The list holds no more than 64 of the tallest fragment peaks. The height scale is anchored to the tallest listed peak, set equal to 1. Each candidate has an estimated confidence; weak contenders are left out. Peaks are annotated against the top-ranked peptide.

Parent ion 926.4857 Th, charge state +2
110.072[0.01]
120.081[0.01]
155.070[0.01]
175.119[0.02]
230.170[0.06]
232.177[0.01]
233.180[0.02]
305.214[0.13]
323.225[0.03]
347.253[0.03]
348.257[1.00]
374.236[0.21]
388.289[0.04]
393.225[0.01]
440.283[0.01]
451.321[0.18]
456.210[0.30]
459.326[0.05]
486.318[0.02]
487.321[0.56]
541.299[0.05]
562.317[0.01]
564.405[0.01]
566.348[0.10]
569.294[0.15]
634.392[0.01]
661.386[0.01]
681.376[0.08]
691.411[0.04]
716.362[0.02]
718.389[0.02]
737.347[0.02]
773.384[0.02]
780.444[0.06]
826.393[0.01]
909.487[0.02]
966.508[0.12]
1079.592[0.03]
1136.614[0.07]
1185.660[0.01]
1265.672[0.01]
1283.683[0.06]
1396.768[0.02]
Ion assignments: 451.321 (y1 +K[TMTpro]), 566.348 (y2 +D), 681.376 (y3 +D), 780.444 (y4 +V), 909.487 (y5 +E), 966.508 (y6 +G), 1079.592 (y7 +L), 1136.614 (y8 +G), 1283.683 (y9 +F), 1396.768 (y10 +L), 456.210 (b1 +[TMTpro]-C[Trioxidation]), 569.294 (b2 +L), 716.362 (b3 +F), 773.384 (b4 +G), 1265.672 (y9-H2O), 541.299 (a2), 120.081 (Imm-F), 305.214 (intact tag)
Best match: [TMTpro]-C[Trioxidation]LFGLGEVDDK[TMTpro]
Assignment confidence: good, 90%
Mods: a TMTpro tag on the N-terminus, trioxidation on C1 and a TMTpro tag on K11
Precursor mass error: -0.7 ppm
From protein: Kelch-like protein 41 (KLHL41, O60662)
Protein positions: 389-399
Neutral mass: 1850.957 Da
Order not shown by the fragments: none

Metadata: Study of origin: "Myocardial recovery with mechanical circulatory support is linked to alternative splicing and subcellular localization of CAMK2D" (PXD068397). Organism of origin: Homo sapiens. Protease used: trypsin. Spectra from Q Exactive HF-X. Fragments with a clear isotope pattern were recalculated as singly charged ions.